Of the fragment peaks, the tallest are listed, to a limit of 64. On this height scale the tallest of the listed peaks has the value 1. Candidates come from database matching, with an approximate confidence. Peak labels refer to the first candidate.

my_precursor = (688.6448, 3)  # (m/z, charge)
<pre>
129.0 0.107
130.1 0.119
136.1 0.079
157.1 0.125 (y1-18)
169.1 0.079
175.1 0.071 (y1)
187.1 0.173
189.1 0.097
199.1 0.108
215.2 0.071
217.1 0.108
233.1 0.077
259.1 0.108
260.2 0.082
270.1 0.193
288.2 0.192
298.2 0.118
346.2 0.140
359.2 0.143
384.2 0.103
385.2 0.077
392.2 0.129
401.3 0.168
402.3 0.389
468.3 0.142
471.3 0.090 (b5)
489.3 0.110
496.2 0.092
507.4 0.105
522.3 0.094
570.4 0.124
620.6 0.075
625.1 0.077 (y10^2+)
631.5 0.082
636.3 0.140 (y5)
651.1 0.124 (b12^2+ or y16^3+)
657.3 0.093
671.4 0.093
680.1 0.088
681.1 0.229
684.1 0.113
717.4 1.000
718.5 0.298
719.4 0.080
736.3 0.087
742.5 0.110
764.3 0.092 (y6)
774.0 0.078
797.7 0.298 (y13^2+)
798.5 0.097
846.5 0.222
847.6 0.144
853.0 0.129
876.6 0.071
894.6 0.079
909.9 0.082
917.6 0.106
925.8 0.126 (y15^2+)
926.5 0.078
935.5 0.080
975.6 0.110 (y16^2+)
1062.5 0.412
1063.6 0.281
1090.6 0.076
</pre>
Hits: {"GGVEQSEEIEELKGDC[Carbamidomethyl]ER": "probable"}
Molecular formula: C82H134N24O36S
Calculated mass: 2062.9113 Da
Error: +0.6 ppm
Matched intensity: 14%
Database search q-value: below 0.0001
Protein: Transmembrane protein (TGME49_311230, A0A125YPQ0)
Protein's organism: Toxoplasma gondii
Neutral mass: 2062.913 Da
Residues whose order the peaks leave open: E4-Q5, S6-E8, I9-L12, G14-E17

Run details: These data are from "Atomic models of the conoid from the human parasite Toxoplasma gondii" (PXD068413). Taxonomy: Toxoplasma gondii. The proteins were cleaved with trypsin. Source instrument: Orbitrap Eclipse. MS2 resolution: low (0.5 m/z tolerance).